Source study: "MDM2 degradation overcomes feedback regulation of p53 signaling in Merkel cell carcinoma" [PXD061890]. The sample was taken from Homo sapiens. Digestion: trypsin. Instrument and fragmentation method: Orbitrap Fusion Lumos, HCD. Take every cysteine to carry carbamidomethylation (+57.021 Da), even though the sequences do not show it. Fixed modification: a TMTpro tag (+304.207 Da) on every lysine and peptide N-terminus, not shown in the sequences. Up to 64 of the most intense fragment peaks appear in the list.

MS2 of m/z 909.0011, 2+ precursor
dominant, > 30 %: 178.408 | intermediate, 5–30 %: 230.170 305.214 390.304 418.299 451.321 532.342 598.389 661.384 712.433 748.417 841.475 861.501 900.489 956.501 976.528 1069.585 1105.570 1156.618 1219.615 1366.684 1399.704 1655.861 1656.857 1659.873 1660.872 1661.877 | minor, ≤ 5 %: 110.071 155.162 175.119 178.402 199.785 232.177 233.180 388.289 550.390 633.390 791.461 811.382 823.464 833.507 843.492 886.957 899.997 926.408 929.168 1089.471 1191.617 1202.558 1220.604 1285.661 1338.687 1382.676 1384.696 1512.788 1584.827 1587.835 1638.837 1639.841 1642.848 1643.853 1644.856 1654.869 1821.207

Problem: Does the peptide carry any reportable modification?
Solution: None.

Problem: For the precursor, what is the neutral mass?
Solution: 1815.988 Da [(m/z − 1.00728) × 2].

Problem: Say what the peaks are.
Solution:
  305.214 cleaved tag
  390.304 a1
  418.299 b1
  451.321 y1
  532.342 b2
  598.389 y2
  633.390 a3
  661.384 b3
  712.433 y3
  748.417 b4
  823.464 y4-18
  833.507 a5
  841.475 y4
  843.492 b5-18
  861.501 b5
  899.997 parent-18(2+)
  900.489 parent-17(2+)
  956.501 y5
  976.528 b6
  1069.585 y6
  1105.570 b7
  1156.618 y7
  1191.617 a8
  1219.615 b8
  1285.661 y8
  1338.687 a9
  1366.684 b9
  1382.676 y9-17
  1399.704 y9

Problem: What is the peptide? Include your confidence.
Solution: LNESLDENFK 99%

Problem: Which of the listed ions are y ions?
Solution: y1, y2, y3, y4, y5, y6, y7, y8 and y9.